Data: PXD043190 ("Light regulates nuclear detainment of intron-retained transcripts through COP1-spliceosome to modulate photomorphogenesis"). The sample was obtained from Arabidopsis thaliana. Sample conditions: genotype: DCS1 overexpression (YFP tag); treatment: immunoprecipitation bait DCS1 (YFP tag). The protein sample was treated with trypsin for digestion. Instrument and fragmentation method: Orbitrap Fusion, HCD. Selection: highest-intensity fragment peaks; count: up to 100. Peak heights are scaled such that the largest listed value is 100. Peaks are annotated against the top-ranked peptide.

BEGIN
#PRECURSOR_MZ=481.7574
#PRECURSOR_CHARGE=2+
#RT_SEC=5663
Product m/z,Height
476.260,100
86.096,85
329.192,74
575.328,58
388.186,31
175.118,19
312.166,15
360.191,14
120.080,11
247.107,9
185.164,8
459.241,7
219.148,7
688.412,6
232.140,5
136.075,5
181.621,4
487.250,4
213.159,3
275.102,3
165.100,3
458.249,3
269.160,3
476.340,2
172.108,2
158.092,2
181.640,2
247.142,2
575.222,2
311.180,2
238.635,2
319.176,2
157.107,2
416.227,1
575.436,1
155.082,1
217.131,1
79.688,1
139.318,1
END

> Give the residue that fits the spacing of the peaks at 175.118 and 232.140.
The observed gap, 57.022, agrees with the residue mass of glycine (G), 57.021.

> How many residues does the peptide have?
Number of residues: 8.

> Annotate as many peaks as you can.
{"y1": 175.118, "y2": 232.140, "y3": 329.192, "y4": 476.260, "y4^2": 238.635, "y5": 575.328, "y6": 688.412, "b2": 275.102, "b3": 388.186, "b4": 487.250, "y1-H2O": 157.107, "y1-NH3": 158.092, "y3-H2O": 311.180, "y3-NH3": 312.166, "y4-H2O": 458.249, "a2": 247.107, "a3": 360.191, "internal-PG": 155.082, "internal-IV-CO": 185.164, "internal-IV": 213.159, "internal-VF-CO": 219.148, "internal-VF": 247.142, "L/I immonium": 86.096, "F immonium": 120.080, "Y immonium": 136.075}

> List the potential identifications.
(pyro)-QYIVFPGR
Confidence: very strong, 99%
Alternatives: none close

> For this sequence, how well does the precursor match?
Expected m/z 481.7584; deviation -2.0 ppm.

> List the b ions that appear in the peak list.
b2, b3 and b4.

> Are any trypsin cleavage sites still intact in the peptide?
It has none.